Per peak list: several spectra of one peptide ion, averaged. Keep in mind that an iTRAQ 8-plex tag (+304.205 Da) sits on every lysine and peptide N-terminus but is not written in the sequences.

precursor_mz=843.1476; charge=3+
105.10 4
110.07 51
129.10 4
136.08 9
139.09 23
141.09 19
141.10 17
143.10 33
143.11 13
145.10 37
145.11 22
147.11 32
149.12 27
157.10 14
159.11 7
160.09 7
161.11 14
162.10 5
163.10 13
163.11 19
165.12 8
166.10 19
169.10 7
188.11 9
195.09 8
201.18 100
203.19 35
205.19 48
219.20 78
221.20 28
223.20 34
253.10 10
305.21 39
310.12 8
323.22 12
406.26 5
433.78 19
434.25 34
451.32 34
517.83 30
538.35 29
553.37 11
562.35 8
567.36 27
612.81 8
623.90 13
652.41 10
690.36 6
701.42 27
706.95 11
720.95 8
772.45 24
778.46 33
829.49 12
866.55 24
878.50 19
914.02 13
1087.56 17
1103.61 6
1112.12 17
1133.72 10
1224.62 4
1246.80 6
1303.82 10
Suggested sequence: EKPAVLGHDEAAYSK [near certain, 99%]
Formula: C92[13C]21H183N28[15N]3O33
Theoretical neutral mass: 2526.4210 Da
Backbone bonds with an ion: 12 of 14
Fragment matches:
m/z 110.07: imm H
m/z 305.21: whole tag
m/z 451.32: y1
m/z 434.25: b1
m/z 778.46: b9^2
m/z 517.83: b4^2
m/z 538.35: y2
m/z 701.42: y3
m/z 567.36: b5^2
m/z 772.45: y4
m/z 866.55: b2
m/z 878.50: b11^2
m/z 433.78: b2^2
m/z 1087.56: y7
m/z 623.90: b6^2
m/z 914.02: b12^2
m/z 1133.72: b5
m/z 652.41: b7^2
m/z 1303.82: b7
m/z 136.08: imm Y
m/z 720.95: b8^2
m/z 310.12: GHD internal
m/z 612.81: y8^2
m/z 1246.80: b6
m/z 406.26: a1
m/z 1224.62: y8

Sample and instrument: The biological source of the sample is Escherichia coli. Dissociation method: HCD.